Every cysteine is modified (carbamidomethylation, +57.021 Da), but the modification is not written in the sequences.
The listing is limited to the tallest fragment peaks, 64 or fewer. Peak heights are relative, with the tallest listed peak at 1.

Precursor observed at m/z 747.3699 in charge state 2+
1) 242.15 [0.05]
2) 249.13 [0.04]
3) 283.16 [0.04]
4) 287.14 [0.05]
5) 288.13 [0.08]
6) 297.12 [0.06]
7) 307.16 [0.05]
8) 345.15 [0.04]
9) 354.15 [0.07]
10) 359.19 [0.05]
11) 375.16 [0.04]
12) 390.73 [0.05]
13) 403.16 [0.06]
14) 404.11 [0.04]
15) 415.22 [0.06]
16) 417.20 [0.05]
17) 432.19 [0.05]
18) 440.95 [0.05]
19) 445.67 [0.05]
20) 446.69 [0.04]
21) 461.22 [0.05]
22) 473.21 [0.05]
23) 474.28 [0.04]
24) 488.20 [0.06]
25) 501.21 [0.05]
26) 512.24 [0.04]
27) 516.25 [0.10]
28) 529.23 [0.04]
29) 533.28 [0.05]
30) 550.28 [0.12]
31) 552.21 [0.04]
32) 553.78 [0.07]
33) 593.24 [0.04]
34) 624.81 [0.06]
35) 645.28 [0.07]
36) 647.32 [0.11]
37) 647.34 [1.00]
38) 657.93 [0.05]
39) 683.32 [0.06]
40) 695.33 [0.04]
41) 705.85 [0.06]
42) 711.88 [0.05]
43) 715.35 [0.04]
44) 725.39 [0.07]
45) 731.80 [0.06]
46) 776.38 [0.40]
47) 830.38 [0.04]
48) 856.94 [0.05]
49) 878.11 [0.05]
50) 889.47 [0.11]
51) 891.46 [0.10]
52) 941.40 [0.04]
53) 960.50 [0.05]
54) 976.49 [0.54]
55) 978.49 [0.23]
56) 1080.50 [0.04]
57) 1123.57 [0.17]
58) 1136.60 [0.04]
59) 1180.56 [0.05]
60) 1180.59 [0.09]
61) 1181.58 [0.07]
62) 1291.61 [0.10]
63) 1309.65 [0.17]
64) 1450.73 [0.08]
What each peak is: 647.34 y5 | 976.49 y8 | 776.38 y6 | 1123.57 y9 | 550.28 y4 | 889.47 y7 | 1291.61 y11-NH3 | 1180.59 y10 | 354.15 b4-NH3 | 297.12 b3-NH3 | 501.21 b5-NH3 | 830.38 b8-NH3
Candidates:
* NAQGFSLEPIMMR (near certain, 99%)
Elemental formula: C64H104N18O19S2
Calculated mass: 1492.7167 Da
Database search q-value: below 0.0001
Protein match: Eukaryotic translation initiation factor 3 subunit A (tif32, O74760)
Neutral mass: 1492.725 Da

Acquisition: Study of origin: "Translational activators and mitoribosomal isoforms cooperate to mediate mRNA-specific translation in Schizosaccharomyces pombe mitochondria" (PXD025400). The sample comes from Schizosaccharomyces pombe 927. Anti-cMyc immunoprecipitation from mitochondria (Mg2+), short SDS-PAGE migration, Coomassie staining, in-gel trypsin digestion; nanoElute C18 Aurora column 100 min gradient, timsTOF Pro PASEF DDA, m/z 100-1700. Sample details: material: mitochondria; extract: anti-cMyc immunoprecipitate. For digestion, trypsin was used. Spectra from timsTOF Pro.